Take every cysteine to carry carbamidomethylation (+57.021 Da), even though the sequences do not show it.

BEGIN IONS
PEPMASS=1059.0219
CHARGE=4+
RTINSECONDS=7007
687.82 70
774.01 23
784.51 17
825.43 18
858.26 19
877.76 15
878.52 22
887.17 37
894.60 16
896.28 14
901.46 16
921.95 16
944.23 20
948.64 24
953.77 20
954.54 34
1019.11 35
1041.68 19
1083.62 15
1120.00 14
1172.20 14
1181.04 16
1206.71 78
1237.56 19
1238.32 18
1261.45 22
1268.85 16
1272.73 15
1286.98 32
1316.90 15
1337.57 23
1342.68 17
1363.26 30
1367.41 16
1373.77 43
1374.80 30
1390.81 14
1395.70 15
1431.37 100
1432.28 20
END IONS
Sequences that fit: {"HPDADKLNVCQVDIGEDEPVQIVCGAPNVDAGQYVIVAK": "fairly confident"}
Mods: only the fixed ones; Chemical formula: C182H290N50O62S2; Precursor error: +1.6 ppm; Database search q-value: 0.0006; Order not shown by the fragments: H1-Q21, C24-A26, P27-D30, G32-V35, I36-A38
Identified fragments: [(858.26, "b23 3+"), (877.76, "y8"), (948.64, "y9"), (1181.04, "b21 2+"), (1237.56, "b22 2+"), (1268.85, "b35 3+"), (1286.98, "b23 2+"), (1363.26, "b38 3+"), (1373.77, "y13"), (1374.80, "y13 13C")]

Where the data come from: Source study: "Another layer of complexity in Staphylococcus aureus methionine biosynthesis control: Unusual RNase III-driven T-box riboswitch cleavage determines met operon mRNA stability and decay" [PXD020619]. The sample is from Staphylococcus aureus subsp. aureus str. Newman. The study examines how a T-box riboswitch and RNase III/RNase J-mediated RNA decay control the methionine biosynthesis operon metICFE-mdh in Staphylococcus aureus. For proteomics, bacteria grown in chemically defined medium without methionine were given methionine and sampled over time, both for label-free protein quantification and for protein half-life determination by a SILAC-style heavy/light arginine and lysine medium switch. The protease here was trypsin. Precursor fragmentation: CID. Fragment tolerance: 0.5 m/z.